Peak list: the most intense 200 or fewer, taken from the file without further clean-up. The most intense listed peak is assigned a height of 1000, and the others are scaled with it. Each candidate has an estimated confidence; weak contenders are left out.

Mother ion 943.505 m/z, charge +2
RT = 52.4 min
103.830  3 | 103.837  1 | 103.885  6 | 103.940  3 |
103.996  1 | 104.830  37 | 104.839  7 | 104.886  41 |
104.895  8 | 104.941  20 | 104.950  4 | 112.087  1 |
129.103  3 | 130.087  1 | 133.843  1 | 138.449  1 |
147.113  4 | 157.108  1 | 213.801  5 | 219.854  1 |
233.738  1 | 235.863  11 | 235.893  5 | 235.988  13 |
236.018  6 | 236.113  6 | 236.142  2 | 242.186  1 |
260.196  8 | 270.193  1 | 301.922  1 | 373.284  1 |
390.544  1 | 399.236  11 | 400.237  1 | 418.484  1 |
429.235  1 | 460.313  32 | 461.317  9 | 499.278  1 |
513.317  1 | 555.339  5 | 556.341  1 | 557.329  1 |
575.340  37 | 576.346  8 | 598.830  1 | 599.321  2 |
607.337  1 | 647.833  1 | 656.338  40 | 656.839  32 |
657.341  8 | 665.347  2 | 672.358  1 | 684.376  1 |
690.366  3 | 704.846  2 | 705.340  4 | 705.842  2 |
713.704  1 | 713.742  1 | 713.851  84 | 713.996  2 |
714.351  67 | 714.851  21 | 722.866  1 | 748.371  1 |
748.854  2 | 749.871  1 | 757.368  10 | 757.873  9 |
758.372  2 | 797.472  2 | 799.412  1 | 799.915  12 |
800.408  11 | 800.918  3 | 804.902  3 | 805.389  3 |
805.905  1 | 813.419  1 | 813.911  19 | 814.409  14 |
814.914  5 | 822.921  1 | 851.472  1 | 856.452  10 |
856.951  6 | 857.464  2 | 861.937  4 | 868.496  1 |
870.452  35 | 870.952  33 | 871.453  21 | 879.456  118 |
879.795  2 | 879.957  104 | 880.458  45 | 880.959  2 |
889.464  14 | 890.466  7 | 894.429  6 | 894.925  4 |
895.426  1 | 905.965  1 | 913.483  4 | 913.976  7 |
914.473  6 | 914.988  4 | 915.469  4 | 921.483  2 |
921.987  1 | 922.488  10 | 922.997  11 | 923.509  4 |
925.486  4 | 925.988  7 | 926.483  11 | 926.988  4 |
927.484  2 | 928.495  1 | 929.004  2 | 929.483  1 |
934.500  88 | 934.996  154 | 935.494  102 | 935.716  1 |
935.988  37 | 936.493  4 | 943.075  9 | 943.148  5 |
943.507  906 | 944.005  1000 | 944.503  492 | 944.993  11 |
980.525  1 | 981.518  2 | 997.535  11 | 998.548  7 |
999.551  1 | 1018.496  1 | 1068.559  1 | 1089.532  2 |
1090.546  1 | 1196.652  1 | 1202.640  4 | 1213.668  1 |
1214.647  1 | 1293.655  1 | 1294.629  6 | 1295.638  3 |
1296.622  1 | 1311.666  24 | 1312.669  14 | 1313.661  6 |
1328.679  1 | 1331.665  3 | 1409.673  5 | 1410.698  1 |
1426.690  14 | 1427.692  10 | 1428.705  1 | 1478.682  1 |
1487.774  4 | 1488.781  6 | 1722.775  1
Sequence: RIERELAEAQDDSILK
Assignment confidence: 99%
PTMs: none; Formula: C79H136N24O29; Share of listed intensity explained: 85%; Backbone bonds with an ion: 13 of 15; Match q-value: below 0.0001; Observed mass: 1884.995 Da
Peaks accounted for: imm R-NH3 at 112.087; y(1)-H2O at 129.103; y(1)-NH3 at 130.087; y(1) at 147.113; y(2)-H2O at 242.186; y(2) at 260.196; b(2) at 270.193; y(3) at 373.284; b(3) at 399.236; b(3) isotope at 400.237; internal DSIL at 429.235; y(4) at 460.313; y(4) isotope at 461.317; b(8)(2+) at 499.278; b(4) at 555.339; b(4) isotope at 556.341; y(5)-H2O at 557.329; y(5) at 575.340; y(5) isotope at 576.346; b(10)(2+) at 598.830; b(11)(2+) at 656.338; b(11)(2+) isotope at 656.839; b(11)(2+) 2nd isotope at 657.341; y(6)-H2O at 672.358; b(5) at 684.376; y(6) at 690.366; b(12)-H2O(2+) at 704.846; b(12)-NH3(2+) at 705.340; b(12)-NH3(2+) isotope at 705.842; b(12)(2+) at 713.851; b(12)(2+) isotope at 714.351; b(12)(2+) 2nd isotope at 714.851; b(13)-H2O(2+) at 748.371; b(13)-NH3(2+) at 748.854; b(13)(2+) at 757.368; b(13)(2+) isotope at 757.873; b(13)(2+) 2nd isotope at 758.372; b(6) at 797.472; y(14)-H2O(2+) at 799.915; b(14)-H2O(2+) at 804.902; b(14)-NH3(2+) at 805.389; b(14)(2+) at 813.911; b(14)(2+) isotope at 814.409; b(14)(2+) 2nd isotope at 814.914; b(7)-NH3 at 851.472; y(15)-H2O(2+) at 856.452; y(15)-H2O(2+) isotope at 856.951; b(15)-NH3(2+) at 861.937; b(7) at 868.496; b(15)(2+) at 870.452; b(15)(2+) isotope at 870.952; b(15)(2+) 2nd isotope at 871.453; y(8) at 889.464; y(8) isotope at 890.466; parent-H2O(2+) at 934.500; parent-NH3(2+) at 934.996; parent-NH3(2+) isotope at 935.494; parent-NH3(2+) 2nd isotope at 935.988; parent-NH3(2+) 3rd isotope at 936.493; parent(2+) at 943.507; parent(2+) isotope at 944.005; parent(2+) 2nd isotope at 944.503; b(8)-NH3 at 980.525; b(8) at 997.535; y(9) at 1018.496; y(10) at 1089.532; b(10) at 1196.652; y(11) at 1202.640; b(11)-H2O at 1293.655; b(11)-NH3 at 1294.629; b(11)-NH3 isotope at 1295.638; b(11) at 1311.666; b(11) isotope at 1312.669; y(12) at 1331.665; b(12)-NH3 at 1409.673; b(12) at 1426.690; b(12) isotope at 1427.692; b(12) 2nd isotope at 1428.705; y(13) at 1487.774; y(13) isotope at 1488.781

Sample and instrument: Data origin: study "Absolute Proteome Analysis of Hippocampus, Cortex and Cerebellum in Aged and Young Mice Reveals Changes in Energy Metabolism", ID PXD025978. Species of origin: Mus musculus. Sample conditions: strain: C57BL/10J; extract: SDS lysate, MED FASP LysC and trypsin digest. Digested with trypsin. Instrument: Q Exactive HF (fragmentation by HCD).